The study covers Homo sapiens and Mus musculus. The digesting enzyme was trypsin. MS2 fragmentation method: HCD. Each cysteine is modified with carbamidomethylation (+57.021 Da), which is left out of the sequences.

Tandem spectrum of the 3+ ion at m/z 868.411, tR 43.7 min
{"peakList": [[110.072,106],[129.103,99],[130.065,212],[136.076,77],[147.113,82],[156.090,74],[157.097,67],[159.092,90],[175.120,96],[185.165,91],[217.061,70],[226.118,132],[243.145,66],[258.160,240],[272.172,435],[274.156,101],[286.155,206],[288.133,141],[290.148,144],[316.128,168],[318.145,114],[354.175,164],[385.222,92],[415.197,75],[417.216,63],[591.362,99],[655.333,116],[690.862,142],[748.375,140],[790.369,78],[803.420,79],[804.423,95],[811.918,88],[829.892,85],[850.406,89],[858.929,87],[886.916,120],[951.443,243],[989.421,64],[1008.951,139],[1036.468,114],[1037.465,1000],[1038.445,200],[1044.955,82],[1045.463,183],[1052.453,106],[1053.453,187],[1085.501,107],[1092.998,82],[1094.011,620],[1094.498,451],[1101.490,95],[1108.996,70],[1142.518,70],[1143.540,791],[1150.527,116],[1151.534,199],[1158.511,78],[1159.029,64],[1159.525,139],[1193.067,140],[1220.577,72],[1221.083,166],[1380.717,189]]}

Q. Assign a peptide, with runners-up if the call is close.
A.
1. W[+31.9898]VVIGDENYGEGSSREHAALEPR	very likely

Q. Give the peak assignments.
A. 175.12 y_1 +R; 272.17 y_2 +P; 655.33 y_12++; 748.38 y_14++ +GE; 829.89 y_15++ +Y; 886.92 y_16++ +N; 951.44 y_17++ +E; 1008.95 y_18++ +D; 1037.47 y_19++ +G; 1094.01 y_20++ +I; 1143.54 y_21++ +V; 1193.07 y_22++ +V; 318.15 b_2 +W[+31.9898]V; 417.22 b_3 +V; 1045.46 b_19++; 1085.50 y_20-NH3++; 1036.47 b_19-H2O++; 1093.00 b_20-H2O++; 290.15 a_2; 110.07 immonium H; 136.08 immonium Y; 159.09 immonium W

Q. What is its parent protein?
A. Aconitate hydratase, mitochondrial (ACO2, Q99798, Homo sapiens), residues 657 to 679 (shared; other genes: 1).